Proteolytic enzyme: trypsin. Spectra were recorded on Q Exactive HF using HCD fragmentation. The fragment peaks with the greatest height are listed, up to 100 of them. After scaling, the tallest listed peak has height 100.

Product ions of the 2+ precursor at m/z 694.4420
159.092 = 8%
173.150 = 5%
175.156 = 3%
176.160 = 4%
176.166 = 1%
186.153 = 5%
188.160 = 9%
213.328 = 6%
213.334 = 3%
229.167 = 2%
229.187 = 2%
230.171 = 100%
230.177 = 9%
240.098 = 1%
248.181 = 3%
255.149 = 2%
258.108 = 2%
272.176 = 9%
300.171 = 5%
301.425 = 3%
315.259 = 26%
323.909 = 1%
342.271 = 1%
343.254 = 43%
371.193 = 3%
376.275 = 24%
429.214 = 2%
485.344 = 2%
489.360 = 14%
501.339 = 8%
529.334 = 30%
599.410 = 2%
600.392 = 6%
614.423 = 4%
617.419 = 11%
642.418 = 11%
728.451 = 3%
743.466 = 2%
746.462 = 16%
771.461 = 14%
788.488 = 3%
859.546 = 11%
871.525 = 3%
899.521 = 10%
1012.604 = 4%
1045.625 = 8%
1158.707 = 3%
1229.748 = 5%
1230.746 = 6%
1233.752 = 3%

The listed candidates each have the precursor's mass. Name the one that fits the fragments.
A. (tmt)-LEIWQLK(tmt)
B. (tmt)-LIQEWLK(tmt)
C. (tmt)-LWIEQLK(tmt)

(tmt)-LWIEQLK(tmt), listed as C.

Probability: 99%
Fragment assignments: 159.092: W immonium, 230.171: intact tag, 240.098: int. EQ-H2O, 258.108: int. EQ, 272.176: int. WI-CO, 300.171: int. WI, 315.259: a1, 343.254: b1, 371.193: int. IEQ, 376.275: y1, 429.214: int. WIE, 489.360: y2, 501.339: a2, 529.334: b2, 599.410: y3-H2O, 600.392: y3-NH3, 614.423: a3, 617.419: y3, 642.418: b3, 728.451: y4-H2O, 743.466: a4, 746.462: y4, 771.461: b4, 859.546: y5, 871.525: a5, 899.521: b5, 1012.604: b6, 1045.625: y6